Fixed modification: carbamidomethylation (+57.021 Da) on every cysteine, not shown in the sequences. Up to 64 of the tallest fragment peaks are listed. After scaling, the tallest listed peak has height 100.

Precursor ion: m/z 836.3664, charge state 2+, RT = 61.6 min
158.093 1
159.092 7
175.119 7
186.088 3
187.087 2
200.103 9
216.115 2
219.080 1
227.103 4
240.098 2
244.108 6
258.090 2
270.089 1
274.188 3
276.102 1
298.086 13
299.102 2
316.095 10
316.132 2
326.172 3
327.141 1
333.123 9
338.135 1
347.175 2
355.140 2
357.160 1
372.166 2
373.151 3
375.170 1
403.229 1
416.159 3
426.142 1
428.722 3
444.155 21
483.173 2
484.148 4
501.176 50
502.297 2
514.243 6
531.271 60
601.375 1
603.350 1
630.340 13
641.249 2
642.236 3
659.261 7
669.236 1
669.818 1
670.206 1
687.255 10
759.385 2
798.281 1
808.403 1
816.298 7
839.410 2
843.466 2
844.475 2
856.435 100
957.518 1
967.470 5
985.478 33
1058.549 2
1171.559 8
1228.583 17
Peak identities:
175.119 → y1 +R
274.188 → y2 +V
531.271 → y4 +PC
630.340 → y5 +V
759.385 → y6 +E
856.435 → y7 +P
428.722 → y7^2
985.478 → y8 +E
1171.559 → y9 +W
1228.583 → y10 +G
333.123 → b3 +CTA
444.155 → b4 +Q(-nh3)
501.176 → b5 +G
687.255 → b6 +W
816.298 → b7 +E
158.093 → y1-17
514.243 → y4-17
839.410 → y7-17
967.470 → y8-18
426.142 → b4-18
484.148 → b5-17
798.281 → b7-18
416.159 → a4
659.261 → a6
216.115 → GW-28 internal
227.103 → EP internal
240.098 → AQ(-nh3)G internal
244.108 → GW internal
258.090 → PC internal
316.132 → WE internal
326.172 → PEV internal
355.140 → Q(-nh3)GW internal
357.160 → VPC internal
373.151 → GWE internal
159.092 → immonium W
Top candidate: CTAQ(-nh3)GWEPEVPCVR
Match probability: 55%
Competing matches: something unlisted - 45%
Precursor neutral mass: 1670.718 Da

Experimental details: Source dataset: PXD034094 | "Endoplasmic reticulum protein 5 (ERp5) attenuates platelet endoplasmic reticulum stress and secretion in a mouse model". The sample was taken from Mus musculus. Sample details: genotype: wild type; material: platelet releasate; treatment: thrombin 0.5 U/ml; time: 5 min; sex: male. Cleavage enzyme: trypsin. MS2 spectra: HCD, acquired on Q Exactive HF.